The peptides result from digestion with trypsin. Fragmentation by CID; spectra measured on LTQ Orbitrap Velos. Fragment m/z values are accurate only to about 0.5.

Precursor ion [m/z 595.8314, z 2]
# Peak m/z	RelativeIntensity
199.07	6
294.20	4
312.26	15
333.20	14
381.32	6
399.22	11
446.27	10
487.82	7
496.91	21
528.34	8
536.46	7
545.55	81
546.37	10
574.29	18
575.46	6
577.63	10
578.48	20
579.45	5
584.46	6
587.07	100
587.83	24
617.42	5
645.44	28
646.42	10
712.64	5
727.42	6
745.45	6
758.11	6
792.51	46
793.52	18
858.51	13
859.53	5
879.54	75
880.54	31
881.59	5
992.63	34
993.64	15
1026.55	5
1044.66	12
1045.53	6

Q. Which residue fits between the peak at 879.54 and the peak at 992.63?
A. The separation is 113.09, consistent with leucine or isoleucine (L/I) at residue mass 113.08.

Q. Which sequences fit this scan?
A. TPLSFAQLWK
Match probability: 99%
Lower-ranked matches: none

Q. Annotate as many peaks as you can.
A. 587.07 (p-H2O++), 545.55 (y9++), 879.54 (y7), 792.51 (y6), 992.63 (y8), 880.54 (y7 isotope), 645.44 (y5), 496.91 (y8++), 574.29 (y4), 793.52 (y6 isotope), 993.64 (y8 isotope), 312.26 (b3), 333.20 (y2), 858.51 (b8), 1044.66 (b9), 399.22 (b4), 646.42 (y5 isotope), 546.37 (b5), 446.27 (y3), 528.34 (b5-H2O), 487.82 (y8-H2O++), 536.46 (y9-H2O++), 381.32 (b4-H2O), 575.46 (y4 isotope), 1045.53 (b9 isotope), 199.07 (b2), 745.45 (b7), 727.42 (b7-H2O), 1026.55 (b9-H2O), 859.53 (b8 isotope), 617.42 (b6), 294.20 (b3-H2O)

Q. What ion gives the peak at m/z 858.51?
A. The ion b8 accounts for m/z 858.51: the first 8 residues (TPLSFAQL), charge 1+.

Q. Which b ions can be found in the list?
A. b2, b3, b4, b5, b6, b7, b8 and b9.